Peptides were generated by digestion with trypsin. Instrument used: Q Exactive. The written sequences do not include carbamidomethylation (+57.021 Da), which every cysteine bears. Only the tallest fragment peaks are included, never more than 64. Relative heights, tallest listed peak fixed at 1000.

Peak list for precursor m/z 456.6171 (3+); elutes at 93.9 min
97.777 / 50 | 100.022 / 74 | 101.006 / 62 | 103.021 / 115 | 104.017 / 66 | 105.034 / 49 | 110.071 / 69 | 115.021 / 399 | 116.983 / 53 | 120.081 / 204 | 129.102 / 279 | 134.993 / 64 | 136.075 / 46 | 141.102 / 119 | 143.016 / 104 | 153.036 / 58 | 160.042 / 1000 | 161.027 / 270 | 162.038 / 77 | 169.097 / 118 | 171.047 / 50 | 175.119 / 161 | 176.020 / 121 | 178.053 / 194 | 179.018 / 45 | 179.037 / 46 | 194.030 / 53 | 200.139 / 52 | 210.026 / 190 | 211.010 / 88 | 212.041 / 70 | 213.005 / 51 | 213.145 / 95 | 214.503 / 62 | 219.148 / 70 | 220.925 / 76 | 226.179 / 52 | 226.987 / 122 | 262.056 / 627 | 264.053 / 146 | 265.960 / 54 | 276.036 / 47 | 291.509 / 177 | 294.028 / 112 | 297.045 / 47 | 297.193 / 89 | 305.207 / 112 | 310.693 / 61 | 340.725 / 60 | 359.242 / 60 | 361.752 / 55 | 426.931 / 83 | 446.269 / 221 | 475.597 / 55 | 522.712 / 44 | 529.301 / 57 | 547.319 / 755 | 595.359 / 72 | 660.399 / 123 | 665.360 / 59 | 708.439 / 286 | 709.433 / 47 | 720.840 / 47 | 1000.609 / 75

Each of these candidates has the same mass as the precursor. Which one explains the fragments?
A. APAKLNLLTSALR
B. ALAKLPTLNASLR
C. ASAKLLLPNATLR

Choice A (APAKLNLLTSALR).

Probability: 99%
Ion assignments: y1 175.119 | y3 359.242 | y4 446.269 | y5 547.319 | y6 660.399 | y9 1000.609 | b2 169.097 | b6 595.359 | b7 708.439 | y5-18 529.301 | a2 141.102 | int. PAK 297.193